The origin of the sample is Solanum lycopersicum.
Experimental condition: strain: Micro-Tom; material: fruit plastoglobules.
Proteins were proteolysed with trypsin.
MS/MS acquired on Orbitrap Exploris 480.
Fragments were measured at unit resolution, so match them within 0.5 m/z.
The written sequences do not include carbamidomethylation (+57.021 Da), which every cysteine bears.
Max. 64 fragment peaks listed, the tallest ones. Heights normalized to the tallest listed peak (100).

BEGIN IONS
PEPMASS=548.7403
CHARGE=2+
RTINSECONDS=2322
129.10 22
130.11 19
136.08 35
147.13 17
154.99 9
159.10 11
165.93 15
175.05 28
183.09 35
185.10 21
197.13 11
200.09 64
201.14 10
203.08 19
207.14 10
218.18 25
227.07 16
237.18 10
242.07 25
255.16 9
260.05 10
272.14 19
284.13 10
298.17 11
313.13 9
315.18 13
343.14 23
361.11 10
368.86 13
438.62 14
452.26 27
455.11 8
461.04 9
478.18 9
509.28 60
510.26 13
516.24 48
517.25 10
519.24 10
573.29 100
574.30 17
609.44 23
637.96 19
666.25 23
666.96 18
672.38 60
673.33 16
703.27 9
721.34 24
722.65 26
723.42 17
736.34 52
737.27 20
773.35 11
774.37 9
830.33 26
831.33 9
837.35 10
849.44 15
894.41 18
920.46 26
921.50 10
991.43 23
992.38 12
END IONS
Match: DSGTYGPM(+15.99)PR - 0.99
Formula: C45H69N13O17S
Mass error: +0.5 ppm
Intensity explained: 37%
Bond coverage: 6 of 9
Species: Solanum lycopersicum
Observed mass: 1095.466 Da
Residues whose order the peaks leave open: D1-S2, P7-M8, P9-R10
Peak labels:
  136.08 immonium Y
  175.05 y1 or a2
  185.10 b2-18
  203.08 b2
  242.07 b3-18
  255.16 y2-17
  260.05 b3
  272.14 y2
  343.14 b4-18
  361.11 b4
  368.86 y6^2+
  516.24 y4
  517.25 y4 iso1
  573.29 y5
  574.30 y5 iso1
  736.34 y6
  737.27 y6 iso1
  837.35 y7
  894.41 y8